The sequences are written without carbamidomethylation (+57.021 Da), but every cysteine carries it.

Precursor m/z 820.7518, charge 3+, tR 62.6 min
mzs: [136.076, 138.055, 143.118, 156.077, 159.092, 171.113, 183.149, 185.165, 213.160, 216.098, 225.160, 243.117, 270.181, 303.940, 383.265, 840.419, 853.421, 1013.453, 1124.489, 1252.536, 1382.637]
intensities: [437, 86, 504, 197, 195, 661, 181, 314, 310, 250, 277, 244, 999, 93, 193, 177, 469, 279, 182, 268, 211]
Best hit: GLVLVAFSQYLQQCPFED[Dehydrated]HVK (0.20); or GLVLVAFSQYLQQCPFE[Dehydrated]DHVK (0.15); or something unlisted (0.65)
Positional isomers that this scan does not fully resolve.
Peaks accounted for under the best match: y7 853.421; y8 1013.453; b2 171.113; b3 270.181; b4 383.265; y9-17 1124.489; y10-17 1252.536; a2 143.118; internal LV-28 185.165; internal LV 213.160; internal SQ 216.098; imm. Y 136.076

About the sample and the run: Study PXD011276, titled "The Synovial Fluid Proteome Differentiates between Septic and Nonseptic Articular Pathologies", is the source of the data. The sample was prepared from Equus caballus. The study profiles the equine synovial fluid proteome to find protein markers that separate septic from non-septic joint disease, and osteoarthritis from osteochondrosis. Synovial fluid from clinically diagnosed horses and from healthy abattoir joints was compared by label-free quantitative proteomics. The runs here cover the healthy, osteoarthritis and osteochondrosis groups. The sample: material: synovial fluid; health: osteochondrosis; extract: ProteoMiner low-abundance protein enrichment, on-bead tryptic digest. The proteins had been digested by trypsin. The peptides were measured on Q Exactive.